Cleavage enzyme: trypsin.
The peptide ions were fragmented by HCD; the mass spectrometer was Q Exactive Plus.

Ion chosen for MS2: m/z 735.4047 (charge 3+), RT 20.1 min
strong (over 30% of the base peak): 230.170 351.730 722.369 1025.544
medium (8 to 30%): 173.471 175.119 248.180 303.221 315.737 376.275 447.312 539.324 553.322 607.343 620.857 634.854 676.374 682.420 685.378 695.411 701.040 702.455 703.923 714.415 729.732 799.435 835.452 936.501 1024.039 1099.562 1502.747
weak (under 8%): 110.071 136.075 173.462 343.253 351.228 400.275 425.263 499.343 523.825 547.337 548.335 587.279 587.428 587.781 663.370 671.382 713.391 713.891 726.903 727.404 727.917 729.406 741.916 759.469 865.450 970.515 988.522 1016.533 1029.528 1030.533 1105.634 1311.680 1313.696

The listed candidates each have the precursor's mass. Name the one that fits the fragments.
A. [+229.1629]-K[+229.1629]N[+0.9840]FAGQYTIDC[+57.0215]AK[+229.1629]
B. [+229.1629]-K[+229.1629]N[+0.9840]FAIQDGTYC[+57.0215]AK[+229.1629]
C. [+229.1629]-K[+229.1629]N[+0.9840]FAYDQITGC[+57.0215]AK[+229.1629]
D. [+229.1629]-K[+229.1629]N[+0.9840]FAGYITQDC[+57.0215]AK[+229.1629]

A, peptide [+229.1629]-K[+229.1629]N[+0.9840]FAGQYTIDC[+57.0215]AK[+229.1629]. Per candidate, the matched b and y ions number 18 for A, 9 for B, 9 for C and 11 for D.

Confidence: 0.99
Ions assigned:
136.075 → imm(Y)
230.170 → whole tag
351.730 → b2²⁺
376.275 → y1
425.263 → b3²⁺
447.312 → y2
553.322 → b6²⁺
587.428 → b1
607.343 → y3
634.854 → b7²⁺
676.374 → b8-H2O²⁺
685.378 → b8²⁺
702.455 → b2
722.369 → y4
729.406 → p-H2O³⁺
729.732 → p-NH3³⁺
741.916 → b9²⁺
799.435 → b10²⁺
835.452 → y5
936.501 → y6
1099.562 → y7
1105.634 → b6
1502.747 → y11